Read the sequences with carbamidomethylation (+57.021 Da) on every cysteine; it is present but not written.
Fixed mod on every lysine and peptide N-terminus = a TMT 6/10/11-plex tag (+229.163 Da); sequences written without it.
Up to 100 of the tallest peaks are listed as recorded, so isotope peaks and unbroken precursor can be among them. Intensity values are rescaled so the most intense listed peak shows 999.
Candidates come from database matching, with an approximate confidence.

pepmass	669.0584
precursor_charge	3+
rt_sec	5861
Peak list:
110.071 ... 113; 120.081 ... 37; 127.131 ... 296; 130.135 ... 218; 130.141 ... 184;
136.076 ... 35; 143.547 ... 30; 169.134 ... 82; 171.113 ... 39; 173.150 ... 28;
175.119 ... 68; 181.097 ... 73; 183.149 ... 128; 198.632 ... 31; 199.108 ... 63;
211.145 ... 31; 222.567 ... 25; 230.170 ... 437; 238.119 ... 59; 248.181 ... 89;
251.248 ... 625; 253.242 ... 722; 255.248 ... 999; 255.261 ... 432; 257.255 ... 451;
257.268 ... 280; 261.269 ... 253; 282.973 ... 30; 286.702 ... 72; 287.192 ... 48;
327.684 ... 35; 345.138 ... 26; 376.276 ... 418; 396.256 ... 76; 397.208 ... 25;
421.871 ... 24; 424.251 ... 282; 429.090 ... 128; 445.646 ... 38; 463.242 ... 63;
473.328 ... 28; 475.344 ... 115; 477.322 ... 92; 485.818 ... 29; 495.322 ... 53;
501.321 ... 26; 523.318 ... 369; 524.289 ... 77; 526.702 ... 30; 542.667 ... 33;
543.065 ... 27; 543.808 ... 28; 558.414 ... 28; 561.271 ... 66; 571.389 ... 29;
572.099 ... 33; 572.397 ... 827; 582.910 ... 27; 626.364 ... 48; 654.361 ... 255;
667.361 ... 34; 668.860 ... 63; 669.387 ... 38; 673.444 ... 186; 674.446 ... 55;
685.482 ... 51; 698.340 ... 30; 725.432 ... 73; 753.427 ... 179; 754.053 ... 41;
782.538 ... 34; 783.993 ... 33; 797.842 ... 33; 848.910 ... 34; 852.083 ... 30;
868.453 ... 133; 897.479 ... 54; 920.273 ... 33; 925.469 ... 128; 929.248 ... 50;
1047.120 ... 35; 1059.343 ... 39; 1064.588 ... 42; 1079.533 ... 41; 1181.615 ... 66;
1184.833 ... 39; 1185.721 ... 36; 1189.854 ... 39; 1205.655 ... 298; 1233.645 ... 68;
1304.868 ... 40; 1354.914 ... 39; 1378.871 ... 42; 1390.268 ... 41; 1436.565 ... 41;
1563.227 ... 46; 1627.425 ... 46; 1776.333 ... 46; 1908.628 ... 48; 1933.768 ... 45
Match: GHVMVNGPTTPIPVK
Match confidence: firm
Other candidates: -
PTMs: only the fixed ones; Chemical formula: C85[13C]8H155N21[15N]2O23S; Error: -3.1 ppm; Bonds covered: 10 of 14; Termini: one end was not made by the enzyme; Order not shown by the fragments: N6-T10
Identified fragments:
- immonium H, 110.071
- tag reporter, 127.131
- tag reporter, 130.135
- tag reporter, 130.141
- cleaved tag, 230.170
- y3^2, 286.702
- b1, 287.192
- b4^2, 327.684
- y1, 376.276
- a2, 396.256
- internal-PTTP, 397.208
- b2, 424.251
- y2, 475.344
- a3, 495.322
- b3, 523.318
- y3, 572.397
- a4, 626.364
- b4, 654.361
- y4, 685.482
- a5, 725.432
- b5, 753.427
- y5, 782.538

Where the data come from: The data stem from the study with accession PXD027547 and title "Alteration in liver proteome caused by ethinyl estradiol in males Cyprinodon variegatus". Sample from Cyprinodon variegatus. Digestion: trypsin. Tandem mass spectra were obtained on LTQ Orbitrap Elite.